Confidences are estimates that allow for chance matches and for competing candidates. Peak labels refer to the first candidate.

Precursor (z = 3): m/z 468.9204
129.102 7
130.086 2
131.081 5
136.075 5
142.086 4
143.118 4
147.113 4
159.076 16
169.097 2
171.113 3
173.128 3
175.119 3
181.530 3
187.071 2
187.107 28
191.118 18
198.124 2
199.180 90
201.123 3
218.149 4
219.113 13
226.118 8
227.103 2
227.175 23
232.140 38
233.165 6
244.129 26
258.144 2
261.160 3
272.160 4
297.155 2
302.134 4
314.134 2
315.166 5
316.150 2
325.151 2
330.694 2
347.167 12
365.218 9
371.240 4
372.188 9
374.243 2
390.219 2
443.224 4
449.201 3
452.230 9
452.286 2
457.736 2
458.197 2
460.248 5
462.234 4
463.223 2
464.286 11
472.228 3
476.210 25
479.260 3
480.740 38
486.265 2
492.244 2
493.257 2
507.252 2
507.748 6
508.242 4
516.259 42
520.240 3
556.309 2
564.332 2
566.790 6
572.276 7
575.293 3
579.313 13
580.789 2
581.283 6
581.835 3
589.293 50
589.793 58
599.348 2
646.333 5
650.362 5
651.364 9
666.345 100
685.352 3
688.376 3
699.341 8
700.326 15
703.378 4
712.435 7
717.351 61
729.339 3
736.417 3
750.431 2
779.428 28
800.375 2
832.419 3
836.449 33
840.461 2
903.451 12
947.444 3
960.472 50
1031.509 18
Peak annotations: y1+ +R = 175.12; y2+ +G = 232.14; y3+ +D = 347.17; y4+ +E = 476.21; y5+ +L = 589.29; y6+ +Q = 717.35; y7+ +K[Carboxymethyl] = 903.45; y7++ = 452.23; y8+ +G = 960.47; y8++ = 480.74; y9+ +A = 1031.51; y9++ = 516.26; y10++ +F = 589.79; y11++ +I = 646.33; b2+ +LI = 227.18; b3+ +F = 374.24; y4-H2O+ = 458.20; y6-H2O+ = 699.34; y6-NH3+ = 700.33; y7-H2O++ = 443.22; y8-NH3++ = 472.23; y9-H2O++ = 507.25; y9-NH3++ = 507.75; y10-H2O++ = 580.79; y10-NH3++ = 581.28; a2+ = 199.18; FA-CO internal = 191.12; FA internal = 219.11; IF-CO internal = 233.17; GK[Carboxymethyl] internal = 244.13; IF internal = 261.16; K[Carboxymethyl]Q internal = 315.17; GK[Carboxymethyl]Q internal = 372.19; FAGK[Carboxymethyl] internal = 462.23
First choice: LIFAGK[Carboxymethyl]QLEDGR
How sure: 75%
Lower-ranked matches: something unlisted - 25%
Measured neutral mass: 1403.739 Da

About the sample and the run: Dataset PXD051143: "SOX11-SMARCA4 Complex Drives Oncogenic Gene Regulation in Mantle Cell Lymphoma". The specimen is from Homo sapiens. Recorded for this sample: strain: JVM2; material: nuclear protein extract; genotype: BioID2-SOX11 fusion; treatment: doxycycline 0.1 ug/mL and biotin 50 uM; time: 24 h; extract: streptavidin pull-down of biotinylated proteins. Proteins were proteolysed with trypsin. Which instrument and fragmentation? Orbitrap Fusion Lumos and HCD.